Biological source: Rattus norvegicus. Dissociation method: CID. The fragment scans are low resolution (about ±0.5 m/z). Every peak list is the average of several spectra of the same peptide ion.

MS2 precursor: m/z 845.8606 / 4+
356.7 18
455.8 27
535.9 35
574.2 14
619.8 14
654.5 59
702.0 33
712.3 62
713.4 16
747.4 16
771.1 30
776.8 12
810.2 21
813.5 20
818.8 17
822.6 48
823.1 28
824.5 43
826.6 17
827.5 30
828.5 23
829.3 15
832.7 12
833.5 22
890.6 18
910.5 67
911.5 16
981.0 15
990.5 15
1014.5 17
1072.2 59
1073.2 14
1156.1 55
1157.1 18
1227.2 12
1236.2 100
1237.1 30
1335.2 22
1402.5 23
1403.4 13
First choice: ADGAGDEAAERTEEPGSPESADPAC[Carbamidomethyl]PTPGDGNPR [uncertain]
Peak assignments:
712.3	y7
356.7	y7++
910.5	y9
455.8	y9++
535.9	y10++
619.8	y12++
1402.5	b14
702.0	b14++
822.6	b17++
1014.5	b21++
1072.2	b22++
1156.1	b24++
1236.2	b25++
1335.2	b27++
981.0	y20-H2O++
1227.2	b25-H2O++
813.5	y8 or b17-H2O++
713.4	y7 13C
911.5	y9 13C
1403.4	b14 13C